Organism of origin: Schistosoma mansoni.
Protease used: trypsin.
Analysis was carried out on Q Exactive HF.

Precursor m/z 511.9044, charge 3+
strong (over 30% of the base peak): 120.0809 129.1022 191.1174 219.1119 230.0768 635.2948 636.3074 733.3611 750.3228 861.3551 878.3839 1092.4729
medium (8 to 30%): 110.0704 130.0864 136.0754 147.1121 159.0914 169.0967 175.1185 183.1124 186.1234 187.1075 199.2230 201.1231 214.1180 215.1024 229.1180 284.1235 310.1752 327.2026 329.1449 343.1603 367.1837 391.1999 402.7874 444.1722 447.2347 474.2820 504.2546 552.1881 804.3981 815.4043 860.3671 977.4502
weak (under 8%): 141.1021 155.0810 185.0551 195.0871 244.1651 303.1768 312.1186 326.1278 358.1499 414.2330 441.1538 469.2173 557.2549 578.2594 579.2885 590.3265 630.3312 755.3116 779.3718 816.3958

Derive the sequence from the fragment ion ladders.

Charge 3+ and m/z 511.9044 put the neutral mass of the precursor at 1532.691 Da.

Stepping through the y ions from the C-terminus, beginning from water plus a proton (19.018):
y1 147.1121: +128.0943 = K
y2 310.1752: +163.0631 = Y
y3 447.2347: +137.0595 = H
y4 504.2546: +57.0199 = G
y5 635.2948: +131.0402 = M
y6 750.3228: +115.0280 = D
y7 878.3839: +128.0611 = Q
y8 977.4502: +99.0663 = V
y9 1092.4729: +115.0227 = D
The whole peptide (MH+) lies 441.23 above the last y ion, matching an unassigned stretch

b series (read from the N-terminus; start 1.007, a proton):
b2 229.1180: +228.1107 = a gap that may be D + L/I, or E + V, or M + P (this step gives no order)
b3 343.1603: +114.0423 = N
b5 557.2549: +214.0946 = a gap that may be D + V (this step gives no order)

Given the precursor mass, the b ion at 343.1603 and the y ion at 1092.4729 break bonds that are 99.07 apart: V

That gives <228.1107>NVDVQDMGHYK; these steps do not settle the rest.

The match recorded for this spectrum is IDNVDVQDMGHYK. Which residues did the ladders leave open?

Gap 228.1107 -> ID (228.111)
The peptide's calculated mass is 1532.693 Da.

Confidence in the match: 99%
Annotation:
110.0704,imm H
129.1022,y1-H2O
130.0864,y1-NH3
136.0754,imm Y
147.1121,y1
201.1231,a2
229.1180,b2
310.1752,y2
326.1278,int MGH
329.1449,int DNV
343.1603,b3
358.1499,int GHY
441.1538,int DMGH
444.1722,int DNVD
447.2347,y3
504.2546,y4
557.2549,b5
635.2948,y5
750.3228,y6
860.3671,y7-H2O
861.3551,y7-NH3
878.3839,y7
977.4502,y8
1092.4729,y9
Another precursor seems to contribute: AFAPGFEQR (2+), giving y1 175.1185, b2 219.1119, y2 303.1768, y4 579.2885, y5 636.3074, y6 733.3611, y7 804.3981